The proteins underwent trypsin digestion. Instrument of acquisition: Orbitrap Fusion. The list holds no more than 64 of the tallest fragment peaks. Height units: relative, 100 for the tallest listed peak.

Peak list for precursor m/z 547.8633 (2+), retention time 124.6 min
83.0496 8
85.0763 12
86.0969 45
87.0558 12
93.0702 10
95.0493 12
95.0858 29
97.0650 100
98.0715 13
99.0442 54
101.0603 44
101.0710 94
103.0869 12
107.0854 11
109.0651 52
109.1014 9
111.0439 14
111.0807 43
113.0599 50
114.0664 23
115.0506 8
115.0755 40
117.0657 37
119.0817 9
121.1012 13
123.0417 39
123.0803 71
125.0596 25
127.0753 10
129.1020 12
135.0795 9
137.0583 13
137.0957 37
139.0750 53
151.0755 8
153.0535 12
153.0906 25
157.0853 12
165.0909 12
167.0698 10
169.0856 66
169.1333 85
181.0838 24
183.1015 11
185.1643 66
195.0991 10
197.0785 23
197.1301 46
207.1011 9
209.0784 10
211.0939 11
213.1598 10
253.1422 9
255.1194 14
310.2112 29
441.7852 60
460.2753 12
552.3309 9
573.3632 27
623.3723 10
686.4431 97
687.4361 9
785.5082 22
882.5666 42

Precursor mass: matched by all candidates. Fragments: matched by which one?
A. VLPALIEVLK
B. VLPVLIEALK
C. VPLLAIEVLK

Answer: B
Number of matched b and y ions: 5 for A, 8 for B and 3 for C.

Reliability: secure
Fragment annotation: 460.2753 (y4), 573.3632 (y5 +I), 686.4431 (y6 +L), 785.5082 (y7 +V), 882.5666 (y8 +P), 441.7852 (y8++), 213.1598 (b2 +VL), 310.2112 (b3 +P), 129.1020 (y1-H2O), 185.1643 (a2), 623.3723 (internal PVLIEA), 86.0969 (immonium L/I)